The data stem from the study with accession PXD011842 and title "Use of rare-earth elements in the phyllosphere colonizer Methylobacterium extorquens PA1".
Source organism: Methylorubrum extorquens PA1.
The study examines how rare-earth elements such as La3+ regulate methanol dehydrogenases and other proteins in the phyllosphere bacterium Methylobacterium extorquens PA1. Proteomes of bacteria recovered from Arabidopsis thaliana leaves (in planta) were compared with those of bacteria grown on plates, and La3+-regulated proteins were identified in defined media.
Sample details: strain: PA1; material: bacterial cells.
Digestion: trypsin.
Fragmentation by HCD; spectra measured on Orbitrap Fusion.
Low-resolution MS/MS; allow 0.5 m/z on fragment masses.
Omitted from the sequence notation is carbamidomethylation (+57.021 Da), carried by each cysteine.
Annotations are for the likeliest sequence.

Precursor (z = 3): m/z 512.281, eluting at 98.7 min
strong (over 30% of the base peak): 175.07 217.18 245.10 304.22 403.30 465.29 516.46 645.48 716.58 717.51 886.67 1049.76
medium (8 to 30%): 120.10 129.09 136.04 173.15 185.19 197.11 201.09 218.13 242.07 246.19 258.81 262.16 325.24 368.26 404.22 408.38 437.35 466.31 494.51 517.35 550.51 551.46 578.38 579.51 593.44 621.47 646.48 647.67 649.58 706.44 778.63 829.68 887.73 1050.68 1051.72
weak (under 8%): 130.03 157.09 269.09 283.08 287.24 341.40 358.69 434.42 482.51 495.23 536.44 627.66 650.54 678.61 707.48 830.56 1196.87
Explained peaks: y(3) = 403.30 | y(4) = 516.46 | y(6) = 716.58 | y(5) = 645.48 | y(2) = 304.22 | y(9) = 1049.76 | y(6)+i = 717.51 | y(1) = 175.07 | y(8) = 886.67 | y(4)+i = 517.35 | y(11)²⁺ = 647.67 | y(5)+i = 646.48 | y(3)+i = 404.22 | y(8)+i = 887.73 | b(3) = 242.07 | immonium Y = 136.04 | b(6) = 649.58 | b(7) = 706.44 | y(4)²⁺ = 258.81 | immonium F = 120.10 | y(7) = 829.68 | b(2) = 129.09 | a(6) = 621.47 | y(10) = 1196.87 | y(1)-H2O = 157.09 | b(6)+i = 650.54 | y(6)²⁺ = 358.69 | b(7)+i = 707.48 | y(2)-NH3 = 287.24
Top hit: GAIPFYGIAELVER [0.99]
Modifications: none; Chemical formula: C72H111N17O20; Calculated mass: 1533.8191 Da; Matched intensity: 55%; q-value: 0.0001; From protein: 1-deoxy-D-xylulose 5-phosphate reductoisomerase (dxr, A0A2N9ASX5); Protein positions: 338-351; Taxon: Methylorubrum extorquens; Neutral mass: 1533.821 Da; Order taken from the database: G1-A2